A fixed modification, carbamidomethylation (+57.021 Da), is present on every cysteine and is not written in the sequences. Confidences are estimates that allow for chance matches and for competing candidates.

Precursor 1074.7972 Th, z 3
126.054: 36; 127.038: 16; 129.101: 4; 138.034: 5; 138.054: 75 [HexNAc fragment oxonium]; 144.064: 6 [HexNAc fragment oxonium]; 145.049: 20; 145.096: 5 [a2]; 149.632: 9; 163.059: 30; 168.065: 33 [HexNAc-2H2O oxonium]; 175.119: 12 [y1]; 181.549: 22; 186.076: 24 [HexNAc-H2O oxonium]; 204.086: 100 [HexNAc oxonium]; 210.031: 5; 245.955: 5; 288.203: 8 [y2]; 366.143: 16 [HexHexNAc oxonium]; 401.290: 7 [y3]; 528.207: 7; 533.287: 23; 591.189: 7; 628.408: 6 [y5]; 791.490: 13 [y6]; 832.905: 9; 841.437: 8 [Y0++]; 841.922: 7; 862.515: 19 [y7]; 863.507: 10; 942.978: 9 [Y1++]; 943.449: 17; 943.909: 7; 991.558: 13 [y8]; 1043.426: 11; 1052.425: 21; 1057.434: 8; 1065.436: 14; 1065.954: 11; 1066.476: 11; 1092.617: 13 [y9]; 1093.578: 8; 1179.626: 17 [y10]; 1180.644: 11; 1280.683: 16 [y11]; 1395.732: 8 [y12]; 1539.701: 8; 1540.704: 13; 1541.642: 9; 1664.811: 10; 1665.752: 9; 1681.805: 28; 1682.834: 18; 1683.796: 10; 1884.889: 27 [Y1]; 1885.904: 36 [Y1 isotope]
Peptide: TAN[Glycan:HexNAc2Hex7]DTSTEAYNLLLR 90%
Mass error: +2.9 ppm
Intensity explained: 52%
Cleavages seen: 11 of 14
Neutral mass: 3221.370 Da
Stretches of unproven order: T1-N3, N11-L12

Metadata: The sample derives from Homo sapiens. Digest: trypsin. Peptides were fragmented with HCD and the spectra were recorded on Orbitrap Eclipse.